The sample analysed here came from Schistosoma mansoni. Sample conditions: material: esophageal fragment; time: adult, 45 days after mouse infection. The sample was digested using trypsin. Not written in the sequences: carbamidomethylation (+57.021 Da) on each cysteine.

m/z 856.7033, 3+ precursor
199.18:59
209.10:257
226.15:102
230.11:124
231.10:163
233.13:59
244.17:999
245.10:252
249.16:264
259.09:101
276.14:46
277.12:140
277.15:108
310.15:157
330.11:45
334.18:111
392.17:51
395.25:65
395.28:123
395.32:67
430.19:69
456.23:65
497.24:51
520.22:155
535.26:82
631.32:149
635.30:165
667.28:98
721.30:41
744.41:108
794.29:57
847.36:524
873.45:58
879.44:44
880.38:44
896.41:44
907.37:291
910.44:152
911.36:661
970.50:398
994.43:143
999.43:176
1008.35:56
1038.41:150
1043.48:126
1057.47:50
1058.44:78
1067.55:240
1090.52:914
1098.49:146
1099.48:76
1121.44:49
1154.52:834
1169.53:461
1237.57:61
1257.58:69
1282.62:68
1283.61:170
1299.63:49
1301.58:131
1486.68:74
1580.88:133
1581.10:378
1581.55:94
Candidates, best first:
  IYGAEEEDMTQFPM[Oxidation]FQFEDPK	99%
Chemical formula: C115H162N24O39S2
Error: +0.3 ppm
Intensity explained: 41%
Bonds covered: 10 of 20
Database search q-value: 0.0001
Taxon: Schistosoma mansoni
Order not shown by the fragments: I1-Y2, A4-D8, T10-Q11, F15-Q16, F17-D19, P20-K21
Annotated peaks:
ion	m/z
y2-H2O	226.15
y2	244.17
a2	249.16
b2	277.15
b3	334.18
int(FPM[Oxidation])	392.17
int(QFPM[Oxidation])	520.22
y5	635.30
y14-NH3++	880.38
b8	907.37
y7	910.44
b9	1038.41
y8	1057.47
y9-CH4SO	1090.52
b10-H2O	1121.44
y9	1154.52
y10	1301.58